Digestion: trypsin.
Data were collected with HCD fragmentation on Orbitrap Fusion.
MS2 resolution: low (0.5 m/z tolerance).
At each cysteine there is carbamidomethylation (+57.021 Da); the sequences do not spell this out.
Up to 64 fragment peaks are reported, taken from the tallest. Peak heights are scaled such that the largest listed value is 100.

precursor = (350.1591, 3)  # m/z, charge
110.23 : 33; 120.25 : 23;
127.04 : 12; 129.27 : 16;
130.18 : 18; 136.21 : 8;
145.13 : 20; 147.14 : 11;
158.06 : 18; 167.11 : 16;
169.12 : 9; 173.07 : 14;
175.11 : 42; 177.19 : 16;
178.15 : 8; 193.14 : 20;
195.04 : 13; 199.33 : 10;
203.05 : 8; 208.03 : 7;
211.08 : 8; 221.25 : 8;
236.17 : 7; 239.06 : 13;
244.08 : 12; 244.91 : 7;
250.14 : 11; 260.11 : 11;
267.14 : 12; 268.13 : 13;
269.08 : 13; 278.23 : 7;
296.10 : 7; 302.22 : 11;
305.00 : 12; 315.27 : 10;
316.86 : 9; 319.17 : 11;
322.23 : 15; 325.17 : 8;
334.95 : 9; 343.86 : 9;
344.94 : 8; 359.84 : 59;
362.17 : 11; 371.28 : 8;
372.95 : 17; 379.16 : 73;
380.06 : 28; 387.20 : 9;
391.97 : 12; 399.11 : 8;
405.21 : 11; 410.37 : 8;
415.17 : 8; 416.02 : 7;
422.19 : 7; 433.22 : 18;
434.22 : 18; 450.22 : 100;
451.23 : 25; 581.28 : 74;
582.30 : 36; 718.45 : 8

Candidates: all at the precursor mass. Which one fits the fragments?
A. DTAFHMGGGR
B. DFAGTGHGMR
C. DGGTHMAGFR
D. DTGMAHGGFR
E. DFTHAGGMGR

Pick C, DGGTHMAGFR.

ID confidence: very strong, 99%
Identified fragments: 175.11 is y1 | 322.23 is y2 | 379.16 is y3 | 450.22 is y4 | 581.28 is y5 | 718.45 is y6 | 359.84 is y6++ | 410.37 is y7++ | 173.07 is b2 | 158.06 is y1-NH3 | 362.17 is y3-NH3 | 433.22 is y4-NH3 | 110.23 is imm H | 451.23 is y4 13C | 582.30 is y5 13C